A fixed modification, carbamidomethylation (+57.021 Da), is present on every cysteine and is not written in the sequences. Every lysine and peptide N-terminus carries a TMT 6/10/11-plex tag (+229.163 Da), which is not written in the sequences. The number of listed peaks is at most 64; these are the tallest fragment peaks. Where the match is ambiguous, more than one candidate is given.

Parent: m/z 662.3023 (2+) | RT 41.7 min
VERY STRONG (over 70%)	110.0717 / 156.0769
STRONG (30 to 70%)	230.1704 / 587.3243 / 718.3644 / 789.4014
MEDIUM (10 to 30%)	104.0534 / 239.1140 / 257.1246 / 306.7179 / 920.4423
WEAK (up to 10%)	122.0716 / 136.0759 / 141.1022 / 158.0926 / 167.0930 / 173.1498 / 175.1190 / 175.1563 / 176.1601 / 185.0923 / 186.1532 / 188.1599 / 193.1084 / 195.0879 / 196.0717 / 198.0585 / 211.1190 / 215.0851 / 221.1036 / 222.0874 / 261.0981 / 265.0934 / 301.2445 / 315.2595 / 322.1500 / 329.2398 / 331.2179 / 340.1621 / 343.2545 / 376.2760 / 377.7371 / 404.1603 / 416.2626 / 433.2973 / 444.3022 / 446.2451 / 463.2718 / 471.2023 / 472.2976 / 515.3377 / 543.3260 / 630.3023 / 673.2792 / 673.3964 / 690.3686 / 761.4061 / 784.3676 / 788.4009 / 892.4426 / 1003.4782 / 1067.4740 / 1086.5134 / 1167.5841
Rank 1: IEDMAMM(ox)TH
Confidence: 0.50
Close rivals: LEDMAMM(ox)TH, probability 0.50
I/L variants: identical fragment masses.
Peak identities for the leading candidate:
m/z 104.0534: imm. M
m/z 110.0717: imm. H
m/z 156.0769: y1
m/z 230.1704: whole tag
m/z 239.1140: y2-18
m/z 257.1246: y2
m/z 315.2595: a1
m/z 340.1621: y3-64
m/z 343.2545: b1
m/z 404.1603: y3
m/z 444.3022: a2
m/z 471.2023: y4-64
m/z 472.2976: b2
m/z 587.3243: b3
m/z 630.3023: p-64^2
m/z 673.2792: y6-64
m/z 690.3686: a4
m/z 718.3644: b4
m/z 761.4061: a5
m/z 789.4014: b5
m/z 892.4426: a6
m/z 920.4423: b6
m/z 1003.4782: b7-64
m/z 1067.4740: b7

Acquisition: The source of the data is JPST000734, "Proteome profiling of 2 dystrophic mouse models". This sample is of Mus musculus origin. Experimental condition: strain: C57BL/6 background; material: tibialis anterior muscle; health: mixed: healthy and Duchenne muscular dystrophy models; time: 16 weeks of age; multiplexed genotypes: wild type, mdx, mdx52 (3 mice each); fraction: IEF fraction 31. Enzymatic digestion was performed using trypsin. The fragmentation method was HCD, and the measurements were made on Q Exactive.